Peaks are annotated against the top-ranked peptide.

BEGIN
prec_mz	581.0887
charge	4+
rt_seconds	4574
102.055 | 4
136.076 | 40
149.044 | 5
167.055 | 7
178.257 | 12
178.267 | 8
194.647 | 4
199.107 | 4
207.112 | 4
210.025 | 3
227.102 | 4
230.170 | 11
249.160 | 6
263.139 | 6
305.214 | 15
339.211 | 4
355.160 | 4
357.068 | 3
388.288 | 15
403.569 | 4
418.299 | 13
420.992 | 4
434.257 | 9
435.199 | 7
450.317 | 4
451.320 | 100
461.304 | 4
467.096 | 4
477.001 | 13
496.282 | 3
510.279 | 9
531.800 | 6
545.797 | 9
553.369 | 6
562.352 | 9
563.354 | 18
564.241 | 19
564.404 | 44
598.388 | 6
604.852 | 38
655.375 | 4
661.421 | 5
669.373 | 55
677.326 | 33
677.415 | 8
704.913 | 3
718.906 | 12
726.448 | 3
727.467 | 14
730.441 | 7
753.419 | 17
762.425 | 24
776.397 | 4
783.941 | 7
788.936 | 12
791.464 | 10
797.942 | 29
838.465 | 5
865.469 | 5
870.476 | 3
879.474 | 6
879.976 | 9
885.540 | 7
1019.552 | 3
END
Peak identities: 102.06 = immonium E, 136.08 = immonium Y, 305.21 = tag ion, 403.57 = b7+++, 435.20 = b3+, 451.32 = y1+, 562.35 = internal K(+304.21)E, 564.24 = b4+, 564.40 = y2+, 604.85 = b7++, 661.42 = internal VK(+304.21)E, 669.37 = b8++, 677.33 = b5+, 718.91 = b9++, 727.47 = y3+, 753.42 = b10-H2O++, 762.43 = b10++, 776.40 = b6+, 788.94 = b11-H2O++, 797.94 = b11++, 870.48 = b12-H2O++, 879.47 = b12++, 879.98 = b12++ isotope, 885.54 = y5+
Peptide call: RYDEIVK(+304.21)EVSAYIK(+304.21)
Confidence: 99%
Modified residues: a TMTpro tag on K7 and a TMTpro tag on K14
Calculated mass: 2320.3288 Da
Backbone bonds with an ion: 11 of 13
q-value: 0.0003
From protein: Elongation factor 1-alpha 2 (Eef1a2, P62631)
Location: 166-179
Measured neutral mass: 2320.326 Da
Order not shown by the fragments: R1-D3

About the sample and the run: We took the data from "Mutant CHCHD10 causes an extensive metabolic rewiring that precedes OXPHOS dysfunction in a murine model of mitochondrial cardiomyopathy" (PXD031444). The sample was obtained from Mus musculus. Experimental condition: material: heart. The digestion used trypsin. Run on Orbitrap Fusion Lumos, fragmented with HCD.